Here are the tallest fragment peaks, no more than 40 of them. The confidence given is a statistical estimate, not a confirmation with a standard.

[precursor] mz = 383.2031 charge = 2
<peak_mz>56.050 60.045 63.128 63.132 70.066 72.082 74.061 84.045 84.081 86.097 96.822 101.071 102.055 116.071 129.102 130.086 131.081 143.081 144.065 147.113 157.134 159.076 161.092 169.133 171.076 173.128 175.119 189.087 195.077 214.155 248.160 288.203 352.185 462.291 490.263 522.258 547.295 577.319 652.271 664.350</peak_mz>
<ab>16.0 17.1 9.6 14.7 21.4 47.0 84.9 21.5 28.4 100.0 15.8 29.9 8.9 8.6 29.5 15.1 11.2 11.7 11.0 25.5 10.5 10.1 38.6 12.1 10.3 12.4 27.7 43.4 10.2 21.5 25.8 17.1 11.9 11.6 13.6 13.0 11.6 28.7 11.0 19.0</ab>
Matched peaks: 147.113 = y1, 248.160 = y2, 462.291 = y4, 577.319 = y5, 664.350 = y6, 189.087 = b2, 129.102 = y1-H2O, 130.086 = y1-NH3, 171.076 = b2-H2O, 74.061 = a1, 161.092 = a2, 60.045 = immonium S, 84.081 = immonium K-NH3, 86.097 = immonium L/I
Proposed peptides: {"TSN(deam)TITK": "99%"}
Molecular formula: C31H56N8O14; Calculated mass: 764.3916 Da; Mass error: +0.1 ppm; Cleavages seen: 5 of 6; Neutral mass: 764.392 Da; Order not shown by the fragments: T4-I5

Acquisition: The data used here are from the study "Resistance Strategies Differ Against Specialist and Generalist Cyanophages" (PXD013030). Sample details: organism: Synechococcus; treatment: cyanophage infection. Digestion was done with trypsin. These are HCD spectra acquired on Q Exactive.